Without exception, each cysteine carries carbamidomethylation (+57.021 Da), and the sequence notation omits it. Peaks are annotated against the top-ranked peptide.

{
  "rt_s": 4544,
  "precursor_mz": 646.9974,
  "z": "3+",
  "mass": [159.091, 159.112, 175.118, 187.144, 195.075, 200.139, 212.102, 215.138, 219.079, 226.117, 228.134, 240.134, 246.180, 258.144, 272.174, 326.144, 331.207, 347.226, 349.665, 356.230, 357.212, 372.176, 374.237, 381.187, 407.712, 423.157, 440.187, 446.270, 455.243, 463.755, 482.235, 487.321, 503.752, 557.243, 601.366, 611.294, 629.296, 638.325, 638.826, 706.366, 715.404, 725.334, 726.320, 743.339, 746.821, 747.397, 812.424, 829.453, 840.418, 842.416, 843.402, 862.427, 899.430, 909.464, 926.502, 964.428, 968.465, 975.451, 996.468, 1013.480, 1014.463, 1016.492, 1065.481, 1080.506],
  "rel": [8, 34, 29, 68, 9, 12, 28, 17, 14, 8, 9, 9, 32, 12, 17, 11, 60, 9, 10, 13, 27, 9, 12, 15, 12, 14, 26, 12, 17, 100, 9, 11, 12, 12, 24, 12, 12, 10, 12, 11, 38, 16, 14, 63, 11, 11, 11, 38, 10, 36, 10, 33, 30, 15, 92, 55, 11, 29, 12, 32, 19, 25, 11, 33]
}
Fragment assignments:
a(2)	159.112
int. NI-CO	200.139
int. NP	212.102
b(3)-H2O	226.117
int. NI	228.134
y(2)	246.180
int. NPN	326.144
y(3)-H2O	356.230
y(3)-NH3	357.212
b(7) 2+	372.176
y(3)	374.237
b(4)	381.187
int. NPNN	440.187
y(8)-NH3 2+	455.243
y(8) 2+	463.755
b(5)	482.235
y(4)	487.321
y(5)	601.366
b(6)-H2O	611.294
b(6)	629.296
y(6)	715.404
b(7)-H2O	725.334
b(7)-NH3	726.320
b(7)	743.339
y(7)-NH3	812.424
y(7)	829.453
b(8)	842.416
b(9)	899.430
y(8)-NH3	909.464
y(8)	926.502
b(10)	1013.480
Proposed sequence: SVGHTFNVGNPNNNIQVK (confidence 0.99)
Theoretical neutral mass: 1937.9708 Da
Precursor mass error: -0.2 ppm
Explained intensity: 56%
Neutral mass: 1937.970 Da
Order taken from the database: S1-H4, V17-K18

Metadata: Recorded for this sample: organism: marine phytoplankton community (marine metagenome); material: seawater particulate biomass on GFF filter; setting: coastal Antarctic surface ocean, shipboard incubation. The peptides come from proteins digested with trypsin. For these measurements the instrument was Orbitrap Fusion.